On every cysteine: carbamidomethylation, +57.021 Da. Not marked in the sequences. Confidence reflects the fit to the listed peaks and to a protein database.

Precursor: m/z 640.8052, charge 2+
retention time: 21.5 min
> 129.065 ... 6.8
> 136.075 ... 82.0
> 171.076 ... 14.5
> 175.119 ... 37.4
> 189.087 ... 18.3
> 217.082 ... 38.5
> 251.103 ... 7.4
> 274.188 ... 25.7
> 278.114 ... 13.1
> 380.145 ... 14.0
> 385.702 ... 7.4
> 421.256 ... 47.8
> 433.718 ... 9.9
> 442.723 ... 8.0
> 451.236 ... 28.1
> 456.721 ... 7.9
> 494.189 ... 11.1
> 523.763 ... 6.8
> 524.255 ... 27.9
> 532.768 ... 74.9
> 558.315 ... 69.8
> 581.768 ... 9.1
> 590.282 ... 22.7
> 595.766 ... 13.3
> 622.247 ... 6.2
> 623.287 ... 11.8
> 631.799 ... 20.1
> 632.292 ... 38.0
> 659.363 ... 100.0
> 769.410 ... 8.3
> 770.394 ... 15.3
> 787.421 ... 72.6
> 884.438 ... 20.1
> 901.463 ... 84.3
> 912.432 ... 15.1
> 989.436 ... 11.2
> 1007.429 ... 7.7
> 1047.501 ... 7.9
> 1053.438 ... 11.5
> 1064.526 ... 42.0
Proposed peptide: TDYNQTHFVR (prob. 99%)
Chemical formula: C56H81N17O18
Backbone bonds with an ion: 9 of 9
Organism: Pisum sativum
Measured neutral mass: 1279.596 Da
Order not fixed by the main ion series: none
Identified fragments: y(5) at 659.363, y(7) at 901.463, Y immonium at 136.075, y(8)^2 at 532.768, y(6) at 787.421, y(4) at 558.315, y(3) at 421.256, y(8) at 1064.526, b(2) at 217.082, precursor-NH3^2 at 632.292, y(1) at 175.119, y(7)^2 at 451.236, y(8)-NH3^2 at 524.255, y(2) at 274.188, y(9)^2 at 590.282, y(7)-NH3 at 884.438, precursor-H2O^2 at 631.799, a(2) at 189.087, y(6)-NH3 at 770.394, b(3) at 380.145, internal-YN at 278.114, b(4) at 494.189, y(9)-NH3^2 at 581.768, y(6)-H2O at 769.410, y(7)-NH3^2 at 442.723, y(8)-NH3 at 1047.501, b(8) at 1007.429, y(6)-NH3^2 at 385.702, y(8)-H2O^2 at 523.763, b(5) at 622.247

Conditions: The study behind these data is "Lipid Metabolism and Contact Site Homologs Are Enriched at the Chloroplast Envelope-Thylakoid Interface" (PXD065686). The biological source of the sample is Lathyrus oleraceus. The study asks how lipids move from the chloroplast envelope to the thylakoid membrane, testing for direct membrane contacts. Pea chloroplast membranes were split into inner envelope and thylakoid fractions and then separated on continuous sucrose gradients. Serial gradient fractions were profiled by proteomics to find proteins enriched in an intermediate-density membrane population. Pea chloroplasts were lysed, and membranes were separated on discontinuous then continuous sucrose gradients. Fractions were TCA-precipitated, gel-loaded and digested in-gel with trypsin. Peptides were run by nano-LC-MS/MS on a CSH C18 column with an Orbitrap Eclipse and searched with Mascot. Experimental condition: material: chloroplast membrane fraction; extract: sucrose gradient membrane fraction, in-gel tryptic digest. The protease used was trypsin. MS used: Orbitrap Eclipse.